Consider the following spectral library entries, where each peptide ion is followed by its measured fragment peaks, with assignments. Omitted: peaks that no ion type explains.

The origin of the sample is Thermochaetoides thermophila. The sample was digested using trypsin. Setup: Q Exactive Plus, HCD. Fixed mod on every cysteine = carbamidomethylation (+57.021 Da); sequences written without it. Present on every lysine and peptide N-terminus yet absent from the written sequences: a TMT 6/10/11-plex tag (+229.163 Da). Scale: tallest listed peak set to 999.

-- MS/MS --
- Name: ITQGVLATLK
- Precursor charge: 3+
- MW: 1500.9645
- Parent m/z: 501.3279
|peak_mz|rel_int|Annotation|
|---:|---:|---:|
|145.097|21|AT-CO internal|
|157.133|29|LA-CO internal|
|173.092|28|AT internal|
|185.128|32|LA internal|
|187.144|58|TL-CO internal|
|197.128|17|TL-H2O internal|
|215.138|16|TL internal|
|230.170|80|intact tag|
|245.183|17|y2²⁺|
|268.165|45|LAT-H2O internal|
|286.175|20|LAT internal|
|286.702|10|y3-H2O²⁺|
|295.707|14|y3²⁺|
|315.258|23|a1|
|322.220|57|y4-H2O²⁺|
|343.253|61|b1|
|359.249|10|y1-NH3|
|376.275|652|y1|
|378.761|29|y5-H2O²⁺|
|426.290|21|b2-H2O|
|444.301|55|b2|
|489.359|419|y2|
|544.364|13|a3|
|554.348|10|b3-H2O|
|572.357|103|b3|
|572.395|14|y3-H2O|
|590.406|519|y3|
|601.387|31|a4|
|612.354|16|b4-NH3|
|629.381|999|b4|
|643.433|148|y4-H2O|
|661.443|376|y4|
|700.455|187|a5|
|711.422|17|b5-NH3|
|728.449|875|b5|
|756.517|82|y5-H2O|
|774.528|147|y5|
|813.539|15|a6|
|841.533|163|b6|
|912.571|47|b7|
|995.608|42|b8-H2O|
|1013.620|11|b8|
ID confidence: 0.99